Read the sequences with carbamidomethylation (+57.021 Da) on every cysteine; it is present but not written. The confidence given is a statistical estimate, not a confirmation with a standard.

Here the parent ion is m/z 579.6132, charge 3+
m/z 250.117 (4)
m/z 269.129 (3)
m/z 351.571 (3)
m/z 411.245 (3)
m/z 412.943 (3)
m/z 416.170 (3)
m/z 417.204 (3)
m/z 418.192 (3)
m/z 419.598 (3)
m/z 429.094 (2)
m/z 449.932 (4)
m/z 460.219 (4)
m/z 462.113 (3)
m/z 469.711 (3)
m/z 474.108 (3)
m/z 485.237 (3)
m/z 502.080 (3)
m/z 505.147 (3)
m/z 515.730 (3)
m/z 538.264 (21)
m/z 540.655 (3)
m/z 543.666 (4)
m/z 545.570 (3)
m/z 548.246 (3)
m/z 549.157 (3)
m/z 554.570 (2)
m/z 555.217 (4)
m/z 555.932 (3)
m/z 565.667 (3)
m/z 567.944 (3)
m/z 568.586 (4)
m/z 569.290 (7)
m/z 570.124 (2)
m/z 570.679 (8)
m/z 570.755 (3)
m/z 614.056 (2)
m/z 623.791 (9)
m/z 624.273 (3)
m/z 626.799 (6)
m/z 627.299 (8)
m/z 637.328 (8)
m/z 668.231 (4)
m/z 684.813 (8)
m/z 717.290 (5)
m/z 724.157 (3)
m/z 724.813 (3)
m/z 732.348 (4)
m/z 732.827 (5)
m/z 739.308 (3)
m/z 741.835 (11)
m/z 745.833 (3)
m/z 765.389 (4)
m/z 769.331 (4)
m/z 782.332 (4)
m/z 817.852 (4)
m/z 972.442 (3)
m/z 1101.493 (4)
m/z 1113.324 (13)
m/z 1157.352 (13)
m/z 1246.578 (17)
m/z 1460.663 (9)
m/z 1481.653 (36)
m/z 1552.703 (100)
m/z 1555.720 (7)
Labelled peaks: 538.264 (y4); 637.328 (y5); 765.389 (y6); 569.290 (y9++); 626.799 (y10++); 1481.653 (y12); 1552.703 (y13); 555.932 (y14+++); 485.237 (b5); 972.442 (b9); 732.827 (y12-NH3++); 627.299 (y10++ 13C)
Putative peptide: ALANDDRSEQVEAYR (very high)
Mods: none
Elemental formula: C71H113N23O28
Theoretical neutral mass: 1735.8125 Da
Precursor mass error: +3.0 ppm
Source protein: 2-polyprenylphenol 6-hydroxylase accessory protein ubiB (CCNA_03421, A0A0H3CD82)
Residues: 318-332
Precursor neutral mass: 1735.818 Da
Order not fixed by the main ion series: N4-D5, R7-E9, E12-R15

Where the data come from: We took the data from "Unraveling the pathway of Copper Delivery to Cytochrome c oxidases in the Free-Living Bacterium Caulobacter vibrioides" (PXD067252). The material is from Caulobacter vibrioides NA1000. Conditions of this sample: strain: NA1000; material: whole cells. Protease used: trypsin. Measurements were performed with timsTOF Pro as the instrument.